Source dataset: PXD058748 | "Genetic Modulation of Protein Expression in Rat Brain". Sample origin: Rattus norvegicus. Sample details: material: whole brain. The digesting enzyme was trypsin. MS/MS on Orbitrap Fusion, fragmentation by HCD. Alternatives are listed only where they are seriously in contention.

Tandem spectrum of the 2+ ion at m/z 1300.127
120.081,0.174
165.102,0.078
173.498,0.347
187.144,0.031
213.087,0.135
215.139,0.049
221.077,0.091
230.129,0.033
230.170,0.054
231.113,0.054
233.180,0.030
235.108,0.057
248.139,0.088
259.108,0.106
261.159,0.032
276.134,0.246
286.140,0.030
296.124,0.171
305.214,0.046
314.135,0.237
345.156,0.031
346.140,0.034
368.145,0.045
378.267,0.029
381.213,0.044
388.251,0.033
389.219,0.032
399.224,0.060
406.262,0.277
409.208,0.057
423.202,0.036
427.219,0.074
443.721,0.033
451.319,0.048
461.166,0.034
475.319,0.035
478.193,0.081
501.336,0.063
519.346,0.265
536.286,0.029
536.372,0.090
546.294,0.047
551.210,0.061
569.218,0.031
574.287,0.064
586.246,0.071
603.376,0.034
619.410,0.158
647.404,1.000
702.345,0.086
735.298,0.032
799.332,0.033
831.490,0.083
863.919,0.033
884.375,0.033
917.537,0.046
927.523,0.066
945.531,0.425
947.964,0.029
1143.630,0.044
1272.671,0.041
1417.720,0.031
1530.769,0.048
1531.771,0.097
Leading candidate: [+304.2071]-TLQPSNPTEGSNPDTLFQFSD (prob. 0.99)
Theoretical neutral mass: 2598.2410 Da | Share of listed intensity explained: 72% | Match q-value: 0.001 | Species: Rattus norvegicus | Order taken from the database: P4-S5, P7-T8, G10-N12, P13-Q18, S20-D21
Identified fragments:
120.081,0.174 <immonium F>
165.102,0.078 <n/a>
173.498,0.347 <n/a>
187.144,0.031 <internal-TL-CO>
213.087,0.135 <internal-PD>
215.139,0.049 <internal-TL>
221.077,0.091 <y2>
230.129,0.033 <n/a>
230.170,0.054 <n/a>
231.113,0.054 <n/a>
233.180,0.030 <n/a>
235.108,0.057 <internal-FS>
248.139,0.088 <internal-FQ-CO>
259.108,0.106 <n/a>
261.159,0.032 <internal-LF>
276.134,0.246 <internal-FQ>
286.140,0.030 <n/a>
296.124,0.171 <internal-PDT-H2O>
305.214,0.046 <whole tag>
314.135,0.237 <internal-PDT>
345.156,0.031 <n/a>
346.140,0.034 <n/a>
368.145,0.045 <y3>
378.267,0.029 <a1>
381.213,0.044 <n/a>
388.251,0.033 <n/a>
389.219,0.032 <internal-LFQ>
399.224,0.060 <n/a>
406.262,0.277 <b1>
409.208,0.057 <n/a>
423.202,0.036 <internal-FQF>
427.219,0.074 <internal-PDTL>
443.721,0.033 <n/a>
451.319,0.048 <n/a>
461.166,0.034 <n/a>
475.319,0.035 <n/a>
478.193,0.081 <y4-H2O>
501.336,0.063 <b2-H2O>
519.346,0.265 <b2>
536.286,0.029 <internal-LFQF>
536.372,0.090 <n/a>
546.294,0.047 <n/a>
551.210,0.061 <n/a>
569.218,0.031 <n/a>
574.287,0.064 <internal-PDTLF>
586.246,0.071 <internal-PTEGSN>
603.376,0.034 <n/a>
619.410,0.158 <a3>
647.404,1.000 <b3>
702.345,0.086 <internal-PDTLFQ>
735.298,0.032 <n/a>
799.332,0.033 <n/a>
831.490,0.083 <b5>
863.919,0.033 <n/a>
884.375,0.033 <n/a>
917.537,0.046 <a6>
927.523,0.066 <b6-H2O>
945.531,0.425 <b6>
947.964,0.029 <n/a>
1143.630,0.044 <b8>
1272.671,0.041 <b9>
1417.720,0.031 <n/a>
1530.769,0.048 <b12>
1531.771,0.097 <n/a>